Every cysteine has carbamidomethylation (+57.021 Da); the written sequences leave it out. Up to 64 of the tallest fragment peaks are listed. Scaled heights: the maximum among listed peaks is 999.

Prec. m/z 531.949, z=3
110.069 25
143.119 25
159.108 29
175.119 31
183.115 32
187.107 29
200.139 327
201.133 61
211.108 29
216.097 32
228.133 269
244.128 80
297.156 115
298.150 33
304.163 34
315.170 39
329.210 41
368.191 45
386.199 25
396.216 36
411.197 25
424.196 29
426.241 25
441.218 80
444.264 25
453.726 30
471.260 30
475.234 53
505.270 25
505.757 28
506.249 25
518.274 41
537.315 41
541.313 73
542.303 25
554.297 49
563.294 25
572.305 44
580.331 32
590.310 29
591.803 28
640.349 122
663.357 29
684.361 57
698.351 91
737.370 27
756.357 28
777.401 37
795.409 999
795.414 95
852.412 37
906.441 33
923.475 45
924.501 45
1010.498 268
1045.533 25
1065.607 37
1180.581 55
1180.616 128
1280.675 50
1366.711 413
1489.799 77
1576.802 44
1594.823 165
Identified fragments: 110.07 -> immonium H, 175.12 -> y1, 187.11 -> SV internal, 200.14 -> a2, 211.11 -> b2-NH3, 216.10 -> SQ internal, 228.13 -> b2, 244.13 -> SVG internal, 297.16 -> b3-H2O, 304.16 -> y2, 315.17 -> b3, 424.20 -> y3-NH3, 441.22 -> y3, 453.73 -> y8-NH3++, 471.26 -> b5, 505.76 -> y9++, 554.30 -> y4, 640.35 -> y12++, 698.35 -> y6, 777.40 -> y7-H2O, 795.41 -> y7, 906.44 -> y8-NH3, 923.48 -> y8, 1010.50 -> y9, 1180.62 -> y11, 1366.71 -> y13
Hits:
  NLSVGLSQPGSIHER (confident)
Modifications: none
Elemental formula: C67H112N22O23
Calculated monoisotopic mass: 1592.8271 Da
Matched intensity: 68%
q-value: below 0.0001
Neutral mass: 1592.825 Da

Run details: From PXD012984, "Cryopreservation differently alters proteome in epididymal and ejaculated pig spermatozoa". The analysed material came from Sus scrofa domesticus. Sperm pellets extracted in urea/thiourea/CHAPS buffer, cleaned by 1D SDS-PAGE, in-gel trypsin digestion; nanoLC C18 180 min gradient on TripleTOF 5600, data-dependent acquisition for the spectral library and SWATH for quantification. Experimental condition: material: spermatozoa. Cleavage enzyme: trypsin. The mass spectrometer used for acquisition was TripleTOF 5600.